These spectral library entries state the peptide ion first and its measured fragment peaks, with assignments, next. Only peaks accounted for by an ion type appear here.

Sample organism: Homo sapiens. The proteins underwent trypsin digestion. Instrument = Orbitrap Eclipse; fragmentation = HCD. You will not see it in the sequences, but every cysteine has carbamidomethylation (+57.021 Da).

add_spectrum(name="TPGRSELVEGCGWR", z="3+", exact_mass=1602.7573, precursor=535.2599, x=np.array([133.043, 175.119, 371.200, 418.221, 420.734, 501.580, 578.248, 628.308, 635.274, 640.345, 703.341, 723.388, 741.392, 742.858, 746.309, 751.864, 752.367, 764.318, 840.458, 863.383]), y=np.array([63, 118, 205, 352, 79, 126, 150, 364, 981, 242, 219, 82, 628, 114, 128, 262, 387, 999, 289, 122]), ion=["C(cam) immonium", "y1", "b7(2+)", "y3", "b8(2+)", "y13(3+)", "y4", "b6", "y5", "int(PGRSEL)", "y12(2+)", "b7-18", "b7", "y13-18(2+)", "y6-18", "y13(2+)", "y13(2+) isotope", "y6", "b8", "y7"])
Estimated confidence: confident, 99%